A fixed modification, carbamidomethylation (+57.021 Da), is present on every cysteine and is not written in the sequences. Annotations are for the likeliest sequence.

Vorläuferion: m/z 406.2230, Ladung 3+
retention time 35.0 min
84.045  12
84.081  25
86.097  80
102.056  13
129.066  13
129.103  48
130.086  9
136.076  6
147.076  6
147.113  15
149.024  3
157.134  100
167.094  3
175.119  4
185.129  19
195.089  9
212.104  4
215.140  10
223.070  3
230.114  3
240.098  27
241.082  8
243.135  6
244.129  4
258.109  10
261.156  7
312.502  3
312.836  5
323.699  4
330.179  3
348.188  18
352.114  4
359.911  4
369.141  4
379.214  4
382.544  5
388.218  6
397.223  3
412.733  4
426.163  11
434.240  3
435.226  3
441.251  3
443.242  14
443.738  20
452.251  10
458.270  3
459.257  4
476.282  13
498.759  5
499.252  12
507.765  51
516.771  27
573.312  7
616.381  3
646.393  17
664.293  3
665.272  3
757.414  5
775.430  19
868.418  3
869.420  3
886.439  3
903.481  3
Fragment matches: 147.113 is y(1) +K, 261.156 is y(2) +N, 348.188 is y(3) +S, 476.282 is y(4) +K, 646.393 is y(6) +GI, 323.699 is y(6)++, 775.430 is y(7) +E, 388.218 is y(7)++, 903.481 is y(8) +Q, 452.251 is y(8)++, 516.771 is y(9)++ +E, 573.312 is y(10)++ +L, 382.544 is y(10)+++, 185.129 is b(2) +AL, 129.103 is y(1)-H2O, 130.086 is y(1)-NH3, 244.129 is y(2)-NH3, 330.179 is y(3)-H2O, 458.270 is y(4)-H2O, 459.257 is y(4)-NH3, 757.414 is y(7)-H2O, 379.214 is y(7)-H2O++, 443.242 is y(8)-H2O++, 443.738 is y(8)-NH3++, 507.765 is y(9)-H2O++, 157.134 is a(2), 215.140 is int(LE-CO), 230.114 is int(EQ-CO), 240.098 is int(EQ-H2O), 243.135 is int(LE), 258.109 is int(EQ), 84.045 is immonium E-H2O, 84.081 is immonium K-NH3, 86.097 is immonium L/I, 102.056 is immonium E
Sequence: ALEQEGIKSNK
Estimated probability: 99%
Other candidates: none in contention
Elemental formula: C51H89N15O19
Theoretical neutral mass: 1215.6459 Da
Share of listed intensity explained: 82%
Bonds covered: 9 of 10
Protein's organism: Staphylococcus aureus
Neutral mass: 1215.647 Da
Order not fixed by the main ion series: G6-I7

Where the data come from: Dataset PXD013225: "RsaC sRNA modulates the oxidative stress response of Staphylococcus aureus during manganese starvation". This one is from Staphylococcus aureus. Experimental condition: material: cytoplasmic proteins; method: label-free nanoLC-MS/MS. The protein sample was treated with trypsin for digestion.